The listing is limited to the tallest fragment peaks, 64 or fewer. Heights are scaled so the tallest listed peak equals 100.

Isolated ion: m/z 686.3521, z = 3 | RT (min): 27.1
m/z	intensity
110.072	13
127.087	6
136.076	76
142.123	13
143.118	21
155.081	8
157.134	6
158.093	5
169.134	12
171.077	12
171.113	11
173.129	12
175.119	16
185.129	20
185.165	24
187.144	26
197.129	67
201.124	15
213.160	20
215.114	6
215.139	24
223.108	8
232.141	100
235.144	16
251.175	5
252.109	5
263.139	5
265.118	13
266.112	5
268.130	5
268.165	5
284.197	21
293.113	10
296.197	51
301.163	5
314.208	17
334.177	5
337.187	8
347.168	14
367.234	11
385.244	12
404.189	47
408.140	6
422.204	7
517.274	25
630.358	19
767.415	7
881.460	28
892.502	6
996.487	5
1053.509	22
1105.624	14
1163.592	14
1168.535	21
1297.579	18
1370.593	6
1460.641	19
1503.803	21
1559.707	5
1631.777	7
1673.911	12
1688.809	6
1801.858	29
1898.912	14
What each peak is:
175.119 y1
232.141 y2
347.168 y3
404.189 y4
517.274 y5
630.358 y6
767.415 y7
881.460 y9
996.487 y10
1053.509 y11
1168.535 y12
1297.579 y13
1460.641 y14
1559.707 y15
215.139 b2
314.208 b3
158.093 y1-NH3
215.114 y2-NH3
197.129 b2-H2O
296.197 b3-H2O
187.144 a2
143.118 internal AV-CO
157.134 internal IA-CO
171.113 internal AV
173.129 internal TV-CO
185.129 internal IA
185.165 internal VI-CO
201.124 internal TV
213.160 internal VI
235.144 internal VY-CO
252.109 internal GGH
263.139 internal VY
265.118 internal YE-CO
284.197 internal VIA
293.113 internal YE
334.177 internal AVY
385.244 internal TVIA
408.140 internal YED
110.072 imm(H)
136.076 imm(Y)
Putative peptide: ITVIAVYEDGDGGHLIGN(deam)GR
Estimated probability: 0.98
Formula: C89H141N25O31; Monoisotopic mass: 2056.0225 Da; Precursor mass error: +5.8 ppm; Explained intensity: 78%; Organism: Equus caballus; Precursor neutral mass: 2056.034 Da

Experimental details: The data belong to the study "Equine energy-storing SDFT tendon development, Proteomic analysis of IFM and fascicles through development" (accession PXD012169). Sampled organism(s): Equus caballus. Conditions of this sample: material: superficial digital flexor tendon fascicles; time: 0 days (not weight-bearing). Enzyme: trypsin. The instrument used was Q Exactive.